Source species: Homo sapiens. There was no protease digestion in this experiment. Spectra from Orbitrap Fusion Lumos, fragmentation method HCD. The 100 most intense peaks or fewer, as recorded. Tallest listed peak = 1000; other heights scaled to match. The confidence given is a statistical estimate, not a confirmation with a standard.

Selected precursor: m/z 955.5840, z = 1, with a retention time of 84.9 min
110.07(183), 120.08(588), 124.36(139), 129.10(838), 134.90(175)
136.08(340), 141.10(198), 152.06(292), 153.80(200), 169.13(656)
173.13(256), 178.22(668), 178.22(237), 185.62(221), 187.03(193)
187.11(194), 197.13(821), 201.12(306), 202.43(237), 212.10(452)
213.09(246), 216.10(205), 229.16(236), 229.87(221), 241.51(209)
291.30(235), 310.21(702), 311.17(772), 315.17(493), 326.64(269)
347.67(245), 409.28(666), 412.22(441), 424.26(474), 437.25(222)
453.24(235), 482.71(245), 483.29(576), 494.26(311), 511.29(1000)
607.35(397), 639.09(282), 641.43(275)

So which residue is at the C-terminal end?
It is leucine or isoleucine (L/I).

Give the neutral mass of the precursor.
A neutral mass of 954.577 Da follows from (m/z − 1.00728) × 1.

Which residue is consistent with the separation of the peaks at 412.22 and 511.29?
The gap comes to 99.07. The residue that fits is valine (V), residue mass 99.07.

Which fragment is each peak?
- 641.43: y6
- 201.12: b2 +SL
- 315.17: b3 +N
- 412.22: b4 +P
- 511.29: b5 +V
- 494.26: b5-NH3
- 607.35: b6-NH3
- 173.13: a2
- 483.29: a5
- 310.21: internal PVI
- 311.17: internal NPV
- 409.28: internal PVIV
- 424.26: internal LNPV

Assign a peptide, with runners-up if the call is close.
1. SLNPVIVTL | 0.98

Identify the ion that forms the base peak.
m/z 511.29, ion b5, the first 5 residues (SLNPV), charge 1+.